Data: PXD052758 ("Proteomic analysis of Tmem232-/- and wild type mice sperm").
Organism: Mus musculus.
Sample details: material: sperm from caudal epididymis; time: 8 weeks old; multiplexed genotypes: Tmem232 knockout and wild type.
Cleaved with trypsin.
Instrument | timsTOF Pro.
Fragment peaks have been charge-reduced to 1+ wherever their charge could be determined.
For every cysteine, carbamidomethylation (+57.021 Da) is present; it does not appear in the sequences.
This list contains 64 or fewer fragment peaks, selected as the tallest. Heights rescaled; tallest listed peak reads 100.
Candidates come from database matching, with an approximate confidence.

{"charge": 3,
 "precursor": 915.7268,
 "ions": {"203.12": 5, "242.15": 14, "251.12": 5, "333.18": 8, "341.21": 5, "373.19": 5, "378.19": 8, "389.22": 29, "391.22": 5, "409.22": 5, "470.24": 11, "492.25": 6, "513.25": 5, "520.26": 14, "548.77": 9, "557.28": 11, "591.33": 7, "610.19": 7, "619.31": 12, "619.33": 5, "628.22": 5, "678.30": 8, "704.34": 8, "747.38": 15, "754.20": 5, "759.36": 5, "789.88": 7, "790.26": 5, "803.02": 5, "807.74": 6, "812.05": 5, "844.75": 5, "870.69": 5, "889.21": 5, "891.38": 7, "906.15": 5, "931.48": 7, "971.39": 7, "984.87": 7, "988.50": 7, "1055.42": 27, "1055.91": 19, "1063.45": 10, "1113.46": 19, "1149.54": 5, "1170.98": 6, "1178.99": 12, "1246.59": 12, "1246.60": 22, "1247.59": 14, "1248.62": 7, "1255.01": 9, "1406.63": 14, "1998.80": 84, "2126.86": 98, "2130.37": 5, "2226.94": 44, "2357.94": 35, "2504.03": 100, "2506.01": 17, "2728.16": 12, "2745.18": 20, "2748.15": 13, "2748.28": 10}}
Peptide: LQFMVQGCEN[+0.9840]MCPSMNLFSHGTR
ID confidence: strong, 95%
Also possible: n/a
Modified residues: deamidation on N10; Formula: C114H177N33O36S5; Monoisotopic mass: 2744.1638 Da; Share of listed intensity explained: 59%; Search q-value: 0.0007; Species: Mus musculus; Neutral mass: 2744.159 Da; Order not fixed by the main ion series: L1-Q2, E9-M11, S14-M15, S19-H20, G21-R23
Interpreted peaks: 2504.03 y21; 2126.86 y18; 1998.80 y17; 389.22 b3; 1055.42 y18-NH3 2+; 1246.60 y11; 2745.18 p; 1113.46 y19 2+; 747.38 b6; 242.15 b2; 1406.63 y12; 520.26 b4; 1178.99 y20 2+; 557.28 y5; 333.18 y3; 704.34 y6; 891.38 y15 2+; 971.39 y16 2+; 931.48 y8; 591.33 a5; 1149.54 y10; 409.22 y7 2+; 619.33 b5